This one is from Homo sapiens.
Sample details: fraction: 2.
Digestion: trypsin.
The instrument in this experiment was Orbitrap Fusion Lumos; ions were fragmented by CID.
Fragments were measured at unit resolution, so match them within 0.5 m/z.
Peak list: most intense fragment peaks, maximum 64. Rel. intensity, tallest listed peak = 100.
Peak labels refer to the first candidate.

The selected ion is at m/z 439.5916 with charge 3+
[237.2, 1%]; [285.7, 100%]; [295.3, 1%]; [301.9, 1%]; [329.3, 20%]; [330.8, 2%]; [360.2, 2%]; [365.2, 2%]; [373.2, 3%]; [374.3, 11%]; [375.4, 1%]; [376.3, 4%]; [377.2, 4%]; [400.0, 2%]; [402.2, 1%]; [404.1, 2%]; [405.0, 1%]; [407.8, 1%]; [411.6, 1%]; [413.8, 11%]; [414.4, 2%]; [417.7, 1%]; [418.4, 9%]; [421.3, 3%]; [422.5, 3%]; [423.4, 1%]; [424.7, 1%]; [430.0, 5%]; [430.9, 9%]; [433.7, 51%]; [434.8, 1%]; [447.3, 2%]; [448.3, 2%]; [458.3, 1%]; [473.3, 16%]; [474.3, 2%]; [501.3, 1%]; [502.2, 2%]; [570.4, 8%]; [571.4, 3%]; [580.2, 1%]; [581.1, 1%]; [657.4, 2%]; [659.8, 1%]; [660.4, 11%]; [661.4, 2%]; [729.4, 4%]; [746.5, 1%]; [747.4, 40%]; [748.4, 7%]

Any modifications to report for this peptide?
Yes, list a TMT 6/10/11-plex tag on the N-terminus and a TMT 6/10/11-plex tag on K8.

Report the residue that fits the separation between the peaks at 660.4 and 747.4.
The gap equals 87.0 and corresponds to serine (S), which has a residue mass of 87.0.

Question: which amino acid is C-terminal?
K = lysine.

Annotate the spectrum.
285.7 = y3 2+ | 329.3 = y4 2+ | 330.8 = b4 2+ | 374.3 = b5 2+ | 376.3 = y1 | 413.8 = y6 2+ or b6-H2O 2+ | 433.7 = precursor-H2O 3+ | 473.3 = y2 | 570.4 = y3 | 571.4 = y3 isotope | 660.4 = b4 | 661.4 = b4 isotope | 729.4 = b5-H2O | 747.4 = b5 | 748.4 = b5 isotope

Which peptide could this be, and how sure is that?
(tmt)-DFPASPPK(tmt)
How sure: secure, 99%

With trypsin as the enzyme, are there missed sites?
Missed cleavages: none.

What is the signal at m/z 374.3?
m/z 374.3: b5 2+, the first 5 residues (DFPAS), charge 2+.

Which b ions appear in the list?
b4 and b5.

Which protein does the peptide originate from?
Ubiquitin-conjugating enzyme E2 S (UBE2S, Q16763), residues 69 to 76.